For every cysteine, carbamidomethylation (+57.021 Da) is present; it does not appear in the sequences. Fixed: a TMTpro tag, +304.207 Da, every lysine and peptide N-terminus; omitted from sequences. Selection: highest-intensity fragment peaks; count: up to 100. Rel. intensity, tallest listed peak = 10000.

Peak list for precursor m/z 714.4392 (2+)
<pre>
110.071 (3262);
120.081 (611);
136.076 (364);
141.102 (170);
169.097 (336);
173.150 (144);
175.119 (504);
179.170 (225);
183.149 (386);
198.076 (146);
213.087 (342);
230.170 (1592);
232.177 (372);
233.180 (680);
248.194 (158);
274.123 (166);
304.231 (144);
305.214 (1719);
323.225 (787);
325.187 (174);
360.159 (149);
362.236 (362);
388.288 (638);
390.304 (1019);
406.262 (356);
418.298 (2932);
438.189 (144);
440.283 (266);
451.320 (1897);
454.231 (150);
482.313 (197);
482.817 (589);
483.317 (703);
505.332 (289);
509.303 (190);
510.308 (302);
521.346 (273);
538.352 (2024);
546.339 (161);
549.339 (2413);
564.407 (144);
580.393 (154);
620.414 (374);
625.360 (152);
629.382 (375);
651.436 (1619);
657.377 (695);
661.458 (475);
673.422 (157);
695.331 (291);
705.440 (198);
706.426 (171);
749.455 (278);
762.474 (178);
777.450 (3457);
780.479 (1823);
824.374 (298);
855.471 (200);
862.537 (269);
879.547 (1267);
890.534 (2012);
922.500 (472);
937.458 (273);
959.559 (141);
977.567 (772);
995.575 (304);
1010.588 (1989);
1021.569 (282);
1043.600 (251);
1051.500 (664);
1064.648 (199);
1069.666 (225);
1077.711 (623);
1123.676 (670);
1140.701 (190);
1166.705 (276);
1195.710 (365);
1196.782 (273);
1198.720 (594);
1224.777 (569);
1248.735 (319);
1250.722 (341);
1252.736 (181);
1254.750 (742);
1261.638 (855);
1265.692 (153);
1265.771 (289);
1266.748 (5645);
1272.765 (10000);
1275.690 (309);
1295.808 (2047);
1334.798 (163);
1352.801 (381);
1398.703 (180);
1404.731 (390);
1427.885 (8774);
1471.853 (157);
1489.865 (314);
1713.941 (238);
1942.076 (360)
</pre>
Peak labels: 451.320 = y1 | 538.352 = y2 | 651.436 = y3 | 780.479 = y4 | 879.547 = y5 | 1010.588 = y6 | 418.298 = b1 | 549.339 = b2 | 777.450 = b4 | 890.534 = b5 | 977.567 = b6 | 762.474 = y4-18 | 959.559 = b6-18 | 390.304 = a1 | 521.346 = a2 | 620.414 = a3 | 749.455 = a4 | 862.537 = a5 | 705.440 = prec-18(2+) | 1427.885 = prec | 360.159 = internal-MVE | 305.214 = tag ion
Likeliest peptide: LMVELSK
Probability correct: 85%
Mods: only the fixed ones | Formula: C52[13C]14H116N10[15N]4O17S | Theoretical neutral mass: 1426.8715 Da | Precursor mass error: -5.3 ppm | Explained intensity: 43% | Residues whose order the peaks leave open: none

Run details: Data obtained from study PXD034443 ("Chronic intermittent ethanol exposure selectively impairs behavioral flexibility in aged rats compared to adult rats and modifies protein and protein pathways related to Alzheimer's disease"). In terms of species, the sample is from Rattus norvegicus. Recorded for this sample: material: hippocampus; time: young adult (8 weeks old at start); tmt mix: ethanol gavage and water gavage rats; fraction: 15. The peptides result from digestion with trypsin. Spectra from Q Exactive HF.